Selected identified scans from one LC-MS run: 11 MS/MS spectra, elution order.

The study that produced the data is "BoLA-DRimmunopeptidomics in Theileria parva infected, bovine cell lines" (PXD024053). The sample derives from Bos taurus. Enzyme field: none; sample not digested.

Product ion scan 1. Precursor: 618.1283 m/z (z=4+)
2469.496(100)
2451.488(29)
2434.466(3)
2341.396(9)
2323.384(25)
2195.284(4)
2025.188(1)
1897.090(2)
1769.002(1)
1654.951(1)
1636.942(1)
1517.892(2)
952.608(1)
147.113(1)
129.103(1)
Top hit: PKFLRNMRFAKKHNKKGLKK
Conf.: fairly confident
Error: +2.0 ppm
Explained peaks:
2469.496(100) precursor
2451.488(29) ?
2434.466(3) ?
2341.396(9) ?
2323.384(25) b19
2195.284(4) b18
2025.188(1) b16
1897.090(2) b15
1769.002(1) b14
1654.951(1) b13
1636.942(1) b13-H2O
1517.892(2) b12
952.608(1) y8
147.113(1) y1
129.103(1) y1-H2O

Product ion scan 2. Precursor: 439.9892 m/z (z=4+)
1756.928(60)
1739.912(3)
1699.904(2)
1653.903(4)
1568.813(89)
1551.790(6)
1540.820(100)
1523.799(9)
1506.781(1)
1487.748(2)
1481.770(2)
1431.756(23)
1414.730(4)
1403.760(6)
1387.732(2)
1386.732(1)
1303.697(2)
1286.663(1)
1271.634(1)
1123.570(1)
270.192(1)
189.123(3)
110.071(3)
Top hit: RLPSYRSWRTQHIG
Conf.: fairly confident
Error: -0.2 ppm
Explained peaks:
1756.928(60) precursor
1739.912(3) ?
1699.904(2) ?
1653.903(4) ?
1568.813(89) b12
1551.790(6) b12-NH3
1540.820(100) a12
1523.799(9) ?
1506.781(1) ?
1487.748(2) y12
1481.770(2) ?
1431.756(23) b11
1414.730(4) b11-NH3
1403.760(6) a11
1387.732(2) ?
1386.732(1) ?
1303.697(2) b10
1286.663(1) b10-NH3
1271.634(1) ?
1123.570(1) y9-NH3
270.192(1) b2
189.123(3) y2
110.071(3) immonium H

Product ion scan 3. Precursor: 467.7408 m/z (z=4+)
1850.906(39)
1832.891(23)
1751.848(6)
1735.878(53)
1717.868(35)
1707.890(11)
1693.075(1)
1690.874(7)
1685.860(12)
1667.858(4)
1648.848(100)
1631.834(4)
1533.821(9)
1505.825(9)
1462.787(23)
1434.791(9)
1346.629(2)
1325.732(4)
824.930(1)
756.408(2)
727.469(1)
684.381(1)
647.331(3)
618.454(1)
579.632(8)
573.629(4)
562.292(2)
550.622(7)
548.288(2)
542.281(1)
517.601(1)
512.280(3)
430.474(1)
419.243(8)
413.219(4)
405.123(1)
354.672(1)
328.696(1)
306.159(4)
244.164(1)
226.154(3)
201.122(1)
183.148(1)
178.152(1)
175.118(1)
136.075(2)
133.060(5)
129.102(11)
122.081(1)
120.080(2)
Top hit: VERWLKELRDHADSN
Conf.: fairly confident
Error: +0.2 ppm
Explained peaks:
1850.906(39) ?
1832.891(23) ?
1751.848(6) y14-NH3
1735.878(53) b14
1717.868(35) b14-H2O
1707.890(11) a14
1693.075(1) ?
1690.874(7) ?
1685.860(12) ?
1667.858(4) ?
1648.848(100) b13
1631.834(4) b13-NH3
1533.821(9) b12
1505.825(9) a12
1462.787(23) b11
1434.791(9) a11
1346.629(2) ?
1325.732(4) b10
824.930(1) b13(2+)
756.408(2) ?
727.469(1) ?
684.381(1) b5
647.331(3) ?
618.454(1) ?
579.632(8) ?
573.629(4) ?
562.292(2) ?
550.622(7) ?
548.288(2) ?
542.281(1) ?
517.601(1) ?
512.280(3) ?
430.474(1) ?
419.243(8) ?
413.219(4) ?
405.123(1) ?
354.672(1) ?
328.696(1) ?
306.159(4) ?
244.164(1) ?
226.154(3) ?
201.122(1) a2
183.148(1) ?
178.152(1) ?
175.118(1) ?
136.075(2) ?
133.060(5) y1
129.102(11) ?
122.081(1) ?
120.080(2) ?

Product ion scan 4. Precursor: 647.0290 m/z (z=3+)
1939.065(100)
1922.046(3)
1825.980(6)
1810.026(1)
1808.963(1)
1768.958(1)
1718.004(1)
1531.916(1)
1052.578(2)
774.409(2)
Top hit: IGGVLRAEQQIKDNLRE
Conf.: fairly confident
Error: +0.3 ppm
Explained peaks:
1939.065(100) precursor
1922.046(3) ?
1825.980(6) y16
1810.026(1) ?
1808.963(1) y16-NH3
1768.958(1) y15
1718.004(1) ?
1531.916(1) ?
1052.578(2) b10
774.409(2) y6

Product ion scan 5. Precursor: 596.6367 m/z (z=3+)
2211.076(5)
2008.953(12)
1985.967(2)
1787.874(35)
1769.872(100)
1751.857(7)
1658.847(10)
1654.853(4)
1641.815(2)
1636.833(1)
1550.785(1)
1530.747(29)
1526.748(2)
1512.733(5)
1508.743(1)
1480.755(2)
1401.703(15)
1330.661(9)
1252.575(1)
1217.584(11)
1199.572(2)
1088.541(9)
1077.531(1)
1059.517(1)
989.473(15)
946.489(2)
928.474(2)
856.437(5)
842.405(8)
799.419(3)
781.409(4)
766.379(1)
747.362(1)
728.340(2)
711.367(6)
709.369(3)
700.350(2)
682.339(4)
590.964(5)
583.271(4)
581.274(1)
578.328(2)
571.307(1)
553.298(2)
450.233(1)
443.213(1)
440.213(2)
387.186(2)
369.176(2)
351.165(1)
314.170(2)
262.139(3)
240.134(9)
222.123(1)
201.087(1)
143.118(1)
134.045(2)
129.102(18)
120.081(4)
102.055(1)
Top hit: EKEAIEVFMKSSFKD
Conf.: confident
Error: +4.0 ppm
Explained peaks:
2211.076(5) ?
2008.953(12) ?
1985.967(2) ?
1787.874(35) precursor
1769.872(100) ?
1751.857(7) ?
1658.847(10) y14
1654.853(4) b14
1641.815(2) y14-NH3
1636.833(1) b14-H2O
1550.785(1) ?
1530.747(29) y13
1526.748(2) b13
1512.733(5) y13-H2O
1508.743(1) b13-H2O
1480.755(2) ?
1401.703(15) y12
1330.661(9) y11
1252.575(1) ?
1217.584(11) y10
1199.572(2) y10-H2O
1088.541(9) y9
1077.531(1) b9
1059.517(1) b9-H2O
989.473(15) y8
946.489(2) b8
928.474(2) b8-H2O
856.437(5) ?
842.405(8) y7
799.419(3) b7
781.409(4) b7-H2O
766.379(1) ?
747.362(1) ?
728.340(2) ?
711.367(6) y6
709.369(3) ?
700.350(2) b6
682.339(4) b6-H2O
590.964(5) ?
583.271(4) y5
581.274(1) ?
578.328(2) ?
571.307(1) b5
553.298(2) b5-H2O
450.233(1) int. KSSF
443.213(1) int. EAIE
440.213(2) b4-H2O
387.186(2) b3
369.176(2) b3-H2O
351.165(1) ?
314.170(2) int. EAI
262.139(3) y2
240.134(9) b2-H2O
222.123(1) ?
201.087(1) int. EA
143.118(1) ?
134.045(2) y1
129.102(18) ?
120.081(4) immonium F
102.055(1) a1

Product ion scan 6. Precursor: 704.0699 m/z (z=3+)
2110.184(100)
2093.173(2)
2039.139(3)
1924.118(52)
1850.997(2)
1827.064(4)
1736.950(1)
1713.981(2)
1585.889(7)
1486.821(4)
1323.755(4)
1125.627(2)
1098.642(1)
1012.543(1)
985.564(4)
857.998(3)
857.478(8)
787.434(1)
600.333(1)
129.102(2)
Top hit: ADPLKVYPQLKGSLPENLK
Conf.: confident
Error: +2.1 ppm
Explained peaks:
2110.184(100) precursor
2093.173(2) ?
2039.139(3) y18
1924.118(52) y17
1850.997(2) b17
1827.064(4) y16
1736.950(1) b16
1713.981(2) y15
1585.889(7) y14
1486.821(4) y13
1323.755(4) y12
1125.627(2) b10
1098.642(1) y10
1012.543(1) b9
985.564(4) y9
857.998(3) ?
857.478(8) ?
787.434(1) b7
600.333(1) y5
129.102(2) y1-H2O

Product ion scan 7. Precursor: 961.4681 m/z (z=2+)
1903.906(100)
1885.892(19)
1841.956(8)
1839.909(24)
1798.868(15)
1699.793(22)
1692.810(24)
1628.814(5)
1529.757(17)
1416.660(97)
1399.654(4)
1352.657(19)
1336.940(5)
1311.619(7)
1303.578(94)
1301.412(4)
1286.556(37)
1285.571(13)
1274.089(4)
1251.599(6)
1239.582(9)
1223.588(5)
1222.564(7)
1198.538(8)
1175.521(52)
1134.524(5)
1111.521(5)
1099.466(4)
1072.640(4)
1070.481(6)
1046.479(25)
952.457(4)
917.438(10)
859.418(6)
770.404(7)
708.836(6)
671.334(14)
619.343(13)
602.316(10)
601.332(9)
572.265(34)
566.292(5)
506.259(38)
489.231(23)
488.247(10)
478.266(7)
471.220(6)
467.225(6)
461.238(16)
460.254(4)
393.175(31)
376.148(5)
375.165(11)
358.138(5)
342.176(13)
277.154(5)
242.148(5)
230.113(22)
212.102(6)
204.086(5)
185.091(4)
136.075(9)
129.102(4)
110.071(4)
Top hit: QTYIIQEEM[+15.9949]VVTEHVS
Conf.: confident
Error: +4.0 ppm
Explained peaks:
1903.906(100) ?
1885.892(19) ?
1841.956(8) ?
1839.909(24) ?
1798.868(15) b15-H2O
1699.793(22) b14-H2O
1692.810(24) y14
1628.814(5) y14-CH4SO
1529.757(17) y13
1416.660(97) y12
1399.654(4) ?
1352.657(19) y12-CH4SO
1336.940(5) ?
1311.619(7) ?
1303.578(94) y11
1301.412(4) ?
1286.556(37) y11-NH3
1285.571(13) y11-H2O
1274.089(4) ?
1251.599(6) b10
1239.582(9) y11-CH4SO
1223.588(5) a10
1222.564(7) ?
1198.538(8) ?
1175.521(52) y10
1134.524(5) ?
1111.521(5) y10-CH4SO
1099.466(4) ?
1072.640(4) ?
1070.481(6) ?
1046.479(25) y9
952.457(4) precursor-H2O(2+)
917.438(10) y8
859.418(6) ?
770.404(7) y7
708.836(6) y12(2+)
671.334(14) y6
619.343(13) b5
602.316(10) b5-NH3
601.332(9) b5-H2O
572.265(34) y5
566.292(5) ?
506.259(38) b4
489.231(23) b4-NH3
488.247(10) b4-H2O
478.266(7) a4
471.220(6) y4
467.225(6) int. VTEH
461.238(16) ?
460.254(4) ?
393.175(31) b3
376.148(5) b3-NH3
375.165(11) b3-H2O
358.138(5) ?
342.176(13) y3
277.154(5) int. YI
242.148(5) int. IQ
230.113(22) b2
212.102(6) b2-H2O
204.086(5) ?
185.091(4) ?
136.075(9) immonium Y
129.102(4) ?
110.071(4) immonium H

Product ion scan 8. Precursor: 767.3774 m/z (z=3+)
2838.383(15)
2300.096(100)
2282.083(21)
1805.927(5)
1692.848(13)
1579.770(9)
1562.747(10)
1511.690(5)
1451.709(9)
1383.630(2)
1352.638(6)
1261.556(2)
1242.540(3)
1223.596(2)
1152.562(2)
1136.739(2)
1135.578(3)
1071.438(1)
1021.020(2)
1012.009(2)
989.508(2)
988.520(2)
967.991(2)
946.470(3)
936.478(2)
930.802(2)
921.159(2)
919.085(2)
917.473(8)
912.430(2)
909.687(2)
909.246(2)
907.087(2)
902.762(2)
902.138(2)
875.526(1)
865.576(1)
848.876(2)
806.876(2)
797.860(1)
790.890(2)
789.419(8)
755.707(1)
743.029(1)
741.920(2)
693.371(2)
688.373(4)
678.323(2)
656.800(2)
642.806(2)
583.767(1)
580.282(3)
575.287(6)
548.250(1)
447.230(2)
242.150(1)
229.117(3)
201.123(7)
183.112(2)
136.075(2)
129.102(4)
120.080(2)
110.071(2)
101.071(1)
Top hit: DNDIRKYEMFAQTLQQSRG
Conf.: fairly confident
Error: +3.8 ppm
Explained peaks:
2838.383(15) ?
2300.096(100) precursor
2282.083(21) ?
1805.927(5) ?
1692.848(13) ?
1579.770(9) ?
1562.747(10) ?
1511.690(5) b12
1451.709(9) ?
1383.630(2) b11
1352.638(6) ?
1261.556(2) ?
1242.540(3) ?
1223.596(2) ?
1152.562(2) ?
1136.739(2) ?
1135.578(3) y10
1071.438(1) ?
1021.020(2) ?
1012.009(2) ?
989.508(2) ?
988.520(2) y9
967.991(2) ?
946.470(3) ?
936.478(2) ?
930.802(2) ?
921.159(2) ?
919.085(2) ?
917.473(8) y8
912.430(2) ?
909.687(2) ?
909.246(2) ?
907.087(2) ?
902.762(2) ?
902.138(2) ?
875.526(1) ?
865.576(1) ?
848.876(2) ?
806.876(2) b13(2+)
797.860(1) b13-H2O(2+)
790.890(2) ?
789.419(8) y7
755.707(1) ?
743.029(1) ?
741.920(2) ?
693.371(2) ?
688.373(4) y6
678.323(2) ?
656.800(2) b10(2+)
642.806(2) ?
583.767(1) ?
580.282(3) ?
575.287(6) y5
548.250(1) ?
447.230(2) y4
242.150(1) ?
229.117(3) ?
201.123(7) ?
183.112(2) ?
136.075(2) immonium Y
129.102(4) ?
120.080(2) immonium F
110.071(2) ?
101.071(1) immonium Q

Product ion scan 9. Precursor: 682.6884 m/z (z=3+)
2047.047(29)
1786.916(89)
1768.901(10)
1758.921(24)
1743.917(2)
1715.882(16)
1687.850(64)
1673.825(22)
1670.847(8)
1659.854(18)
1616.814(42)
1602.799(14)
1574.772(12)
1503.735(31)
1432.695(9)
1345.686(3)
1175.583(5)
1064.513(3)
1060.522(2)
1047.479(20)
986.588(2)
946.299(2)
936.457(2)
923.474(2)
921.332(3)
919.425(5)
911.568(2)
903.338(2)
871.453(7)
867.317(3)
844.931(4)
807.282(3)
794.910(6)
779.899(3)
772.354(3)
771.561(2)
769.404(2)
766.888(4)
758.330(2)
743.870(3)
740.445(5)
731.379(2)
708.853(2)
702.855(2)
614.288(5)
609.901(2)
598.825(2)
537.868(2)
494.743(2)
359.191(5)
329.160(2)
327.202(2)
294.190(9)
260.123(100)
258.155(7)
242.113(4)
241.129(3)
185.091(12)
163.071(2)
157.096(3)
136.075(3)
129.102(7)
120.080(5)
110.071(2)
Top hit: TRPSGDGTFQKWAALAVPSG
Conf.: confident
Error: +5.0 ppm
Explained peaks:
2047.047(29) ?
1786.916(89) b17
1768.901(10) b17-H2O
1758.921(24) a17
1743.917(2) ?
1715.882(16) ?
1687.850(64) b16
1673.825(22) y17-H2O
1670.847(8) ?
1659.854(18) a16
1616.814(42) b15
1602.799(14) ?
1574.772(12) ?
1503.735(31) b14
1432.695(9) b13
1345.686(3) ?
1175.583(5) b11
1064.513(3) ?
1060.522(2) ?
1047.479(20) b10
986.588(2) ?
946.299(2) ?
936.457(2) ?
923.474(2) ?
921.332(3) ?
919.425(5) b9
911.568(2) ?
903.338(2) ?
871.453(7) ?
867.317(3) ?
844.931(4) ?
807.282(3) ?
794.910(6) ?
779.899(3) ?
772.354(3) b8
771.561(2) ?
769.404(2) ?
766.888(4) ?
758.330(2) ?
743.870(3) ?
740.445(5) ?
731.379(2) ?
708.853(2) ?
702.855(2) ?
614.288(5) b6
609.901(2) ?
598.825(2) ?
537.868(2) ?
494.743(2) ?
359.191(5) y4
329.160(2) int. WAA
327.202(2) int. AALA
294.190(9) ?
260.123(100) y3
258.155(7) b2
242.113(4) y3-H2O
241.129(3) b2-NH3
185.091(12) int. PS
163.071(2) y2
157.096(3) int. PS-CO
136.075(3) ?
129.102(7) ?
120.080(5) immonium F
110.071(2) ?

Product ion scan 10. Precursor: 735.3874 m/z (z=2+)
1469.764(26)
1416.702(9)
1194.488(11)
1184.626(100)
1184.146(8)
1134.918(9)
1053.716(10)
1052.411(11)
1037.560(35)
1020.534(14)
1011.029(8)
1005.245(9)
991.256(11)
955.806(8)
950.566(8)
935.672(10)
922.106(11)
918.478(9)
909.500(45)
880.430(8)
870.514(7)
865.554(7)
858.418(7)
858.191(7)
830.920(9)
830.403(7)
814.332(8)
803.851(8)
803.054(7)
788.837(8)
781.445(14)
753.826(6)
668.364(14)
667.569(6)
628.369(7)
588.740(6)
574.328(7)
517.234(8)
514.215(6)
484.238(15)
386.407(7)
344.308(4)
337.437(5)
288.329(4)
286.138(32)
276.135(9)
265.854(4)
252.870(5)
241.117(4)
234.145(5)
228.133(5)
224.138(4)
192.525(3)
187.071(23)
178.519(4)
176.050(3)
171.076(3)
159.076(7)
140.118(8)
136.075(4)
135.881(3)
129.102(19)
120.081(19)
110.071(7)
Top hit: DAVFQQIALSYSK
Conf.: confident
Error: +2.8 ppm
Explained peaks:
1469.764(26) precursor
1416.702(9) ?
1194.488(11) ?
1184.626(100) y10
1184.146(8) ?
1134.918(9) ?
1053.716(10) ?
1052.411(11) ?
1037.560(35) y9
1020.534(14) y9-NH3
1011.029(8) ?
1005.245(9) ?
991.256(11) ?
955.806(8) ?
950.566(8) ?
935.672(10) ?
922.106(11) ?
918.478(9) ?
909.500(45) y8
880.430(8) ?
870.514(7) ?
865.554(7) ?
858.418(7) ?
858.191(7) ?
830.920(9) ?
830.403(7) ?
814.332(8) ?
803.851(8) ?
803.054(7) ?
788.837(8) ?
781.445(14) y7
753.826(6) ?
668.364(14) y6
667.569(6) ?
628.369(7) ?
588.740(6) ?
574.328(7) ?
517.234(8) ?
514.215(6) ?
484.238(15) y4
386.407(7) ?
344.308(4) ?
337.437(5) ?
288.329(4) ?
286.138(32) b3
276.135(9) int. FQ
265.854(4) ?
252.870(5) ?
241.117(4) ?
234.145(5) y2
228.133(5) ?
224.138(4) ?
192.525(3) ?
187.071(23) b2
178.519(4) ?
176.050(3) ?
171.076(3) ?
159.076(7) a2
140.118(8) ?
136.075(4) immonium Y
135.881(3) ?
129.102(19) y1-H2O
120.081(19) immonium F
110.071(7) ?

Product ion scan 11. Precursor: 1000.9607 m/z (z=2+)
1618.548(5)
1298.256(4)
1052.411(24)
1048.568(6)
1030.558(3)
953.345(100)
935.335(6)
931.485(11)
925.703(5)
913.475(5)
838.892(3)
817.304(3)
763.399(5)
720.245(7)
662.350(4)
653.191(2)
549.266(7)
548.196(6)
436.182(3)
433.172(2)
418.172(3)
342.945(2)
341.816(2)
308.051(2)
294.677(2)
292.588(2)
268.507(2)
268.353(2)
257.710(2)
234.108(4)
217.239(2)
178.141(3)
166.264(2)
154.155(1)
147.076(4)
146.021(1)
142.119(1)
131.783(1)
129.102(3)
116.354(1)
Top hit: NYSALITSVVPGDYDGDSQ
Conf.: fairly confident
Error: +2.9 ppm
Explained peaks:
1618.548(5) ?
1298.256(4) ?
1052.411(24) y10
1048.568(6) b10
1030.558(3) b10-H2O
953.345(100) y9
935.335(6) y9-H2O
931.485(11) b9-H2O
925.703(5) ?
913.475(5) ?
838.892(3) ?
817.304(3) ?
763.399(5) b7
720.245(7) ?
662.350(4) b6
653.191(2) ?
549.266(7) b5
548.196(6) int. PGDYD
436.182(3) b4
433.172(2) int. PGDY
418.172(3) b4-H2O
342.945(2) ?
341.816(2) ?
308.051(2) ?
294.677(2) ?
292.588(2) ?
268.507(2) ?
268.353(2) ?
257.710(2) ?
234.108(4) y2
217.239(2) ?
178.141(3) ?
166.264(2) ?
154.155(1) ?
147.076(4) y1
146.021(1) ?
142.119(1) ?
131.783(1) ?
129.102(3) ?
116.354(1) ?